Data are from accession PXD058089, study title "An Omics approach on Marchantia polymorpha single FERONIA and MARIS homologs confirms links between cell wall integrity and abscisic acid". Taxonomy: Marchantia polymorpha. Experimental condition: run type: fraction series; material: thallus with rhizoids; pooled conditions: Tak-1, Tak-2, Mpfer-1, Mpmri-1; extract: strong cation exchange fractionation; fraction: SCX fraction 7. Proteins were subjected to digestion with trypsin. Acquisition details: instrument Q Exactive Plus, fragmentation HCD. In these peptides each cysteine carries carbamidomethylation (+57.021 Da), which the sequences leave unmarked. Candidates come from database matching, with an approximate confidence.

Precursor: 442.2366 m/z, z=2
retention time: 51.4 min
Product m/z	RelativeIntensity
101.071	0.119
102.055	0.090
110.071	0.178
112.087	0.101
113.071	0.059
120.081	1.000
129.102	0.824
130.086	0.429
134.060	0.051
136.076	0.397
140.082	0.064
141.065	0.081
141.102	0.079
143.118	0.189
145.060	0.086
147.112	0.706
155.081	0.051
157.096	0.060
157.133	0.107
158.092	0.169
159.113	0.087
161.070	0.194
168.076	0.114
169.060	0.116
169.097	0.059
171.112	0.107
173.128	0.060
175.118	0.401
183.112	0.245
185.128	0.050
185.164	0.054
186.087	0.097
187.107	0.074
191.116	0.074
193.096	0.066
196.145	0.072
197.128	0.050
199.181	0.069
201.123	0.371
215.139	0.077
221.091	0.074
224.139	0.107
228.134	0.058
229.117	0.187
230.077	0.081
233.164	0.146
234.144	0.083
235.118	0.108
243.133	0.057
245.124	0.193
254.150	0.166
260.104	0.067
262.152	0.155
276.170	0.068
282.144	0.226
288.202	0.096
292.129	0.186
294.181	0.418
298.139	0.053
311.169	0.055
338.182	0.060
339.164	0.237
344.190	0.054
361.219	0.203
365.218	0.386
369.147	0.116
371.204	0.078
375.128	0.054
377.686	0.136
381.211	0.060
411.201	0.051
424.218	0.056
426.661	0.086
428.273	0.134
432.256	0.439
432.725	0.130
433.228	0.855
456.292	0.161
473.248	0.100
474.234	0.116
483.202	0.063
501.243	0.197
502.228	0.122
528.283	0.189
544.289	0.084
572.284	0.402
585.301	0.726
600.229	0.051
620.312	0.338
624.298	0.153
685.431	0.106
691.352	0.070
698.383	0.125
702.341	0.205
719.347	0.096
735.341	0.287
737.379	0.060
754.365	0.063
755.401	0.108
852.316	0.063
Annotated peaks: 147.112 y1 +K, 294.181 y2 +F, 365.218 y3 +A, 528.283 y4 +Y, 585.301 y5 +G, 698.383 y6 +L, 755.401 y7 +G, 186.087 b2 +QG, 129.102 y1-H2O, 130.086 y1-NH3, 276.170 y2-H2O, 168.076 b2-H2O, 169.060 b2-NH3, 282.144 b3-NH3, 338.182 b4-H2O, 339.164 b4-NH3, 501.243 b5-H2O, 502.228 b5-NH3, 572.284 b6-H2O, 719.347 b7-H2O, 101.071 a1, 158.092 a2, 433.228 prec-H2O^2, 143.118 GL-CO internal, 171.112 GL internal, 193.096 GY-CO internal, 221.091 GY internal, 228.134 GLG internal, 292.129 GYA internal, 120.081 immonium F, 136.076 immonium Y
Peptide call: QGLGYAFK (99%)
Elemental formula: C42H62N10O11
Theoretical neutral mass: 882.4600 Da
Taxon: Marchantia polymorpha
Precursor neutral mass: 882.459 Da